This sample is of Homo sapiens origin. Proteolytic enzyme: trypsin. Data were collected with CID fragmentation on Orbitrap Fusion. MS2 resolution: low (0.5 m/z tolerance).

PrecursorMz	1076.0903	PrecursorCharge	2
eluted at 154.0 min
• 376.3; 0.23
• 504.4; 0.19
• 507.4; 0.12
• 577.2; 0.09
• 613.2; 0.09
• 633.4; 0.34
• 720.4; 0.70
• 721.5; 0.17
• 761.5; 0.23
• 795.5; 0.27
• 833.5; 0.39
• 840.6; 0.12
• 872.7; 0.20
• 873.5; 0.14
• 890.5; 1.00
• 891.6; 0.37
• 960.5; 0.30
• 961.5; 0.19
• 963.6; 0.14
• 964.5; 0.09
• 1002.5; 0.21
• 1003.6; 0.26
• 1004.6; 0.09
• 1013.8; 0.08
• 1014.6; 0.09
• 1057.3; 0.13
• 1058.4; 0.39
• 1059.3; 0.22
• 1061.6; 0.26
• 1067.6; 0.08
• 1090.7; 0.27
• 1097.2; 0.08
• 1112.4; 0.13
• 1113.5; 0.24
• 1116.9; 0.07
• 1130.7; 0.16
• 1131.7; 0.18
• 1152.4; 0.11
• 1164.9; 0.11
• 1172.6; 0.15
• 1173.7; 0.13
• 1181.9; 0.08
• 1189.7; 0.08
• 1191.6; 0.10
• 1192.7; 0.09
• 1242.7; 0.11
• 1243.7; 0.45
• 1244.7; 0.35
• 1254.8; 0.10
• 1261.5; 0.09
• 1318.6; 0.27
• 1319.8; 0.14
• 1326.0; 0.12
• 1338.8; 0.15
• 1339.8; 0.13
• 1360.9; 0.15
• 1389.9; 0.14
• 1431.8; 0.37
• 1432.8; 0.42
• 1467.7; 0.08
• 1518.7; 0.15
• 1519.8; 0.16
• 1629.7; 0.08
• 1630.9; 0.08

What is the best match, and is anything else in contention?
[Acetyl]-AALDSLSLFTSLGLSEQK[TMT6plex] (confident)

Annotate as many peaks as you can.
| m/z | ion |
|---|---|
| 376.3 | y1 |
| 504.4 | y2 |
| 633.4 | y3 |
| 720.4 | y4 |
| 833.5 | y5 |
| 890.5 | y6 |
| 1003.6 | y7 |
| 1090.7 | y8 |
| 1191.6 | y9 |
| 1338.8 | y10 |
| 960.5 | b9 |
| 1061.6 | b10 |
| 1318.6 | b13 |
| 1431.8 | b14 |
| 1518.7 | b15 |
| 795.5 | b8-H2O |
| 1130.7 | b11-H2O |
| 1243.7 | b12-H2O |
| 721.5 | y4 isotope |
| 891.6 | y6 isotope |
| 961.5 | b9 isotope |
| 1004.6 | y7 isotope |
| 1192.7 | y9 isotope |
| 1244.7 | b12-H2O isotope |
| 1319.8 | b13 isotope |
| 1339.8 | y10 isotope |
| 1519.8 | b15 isotope |

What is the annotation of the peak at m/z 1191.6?
Peak m/z 1191.6 -> y9: the last 9 residues (TSLGLSEQK), charge 1+.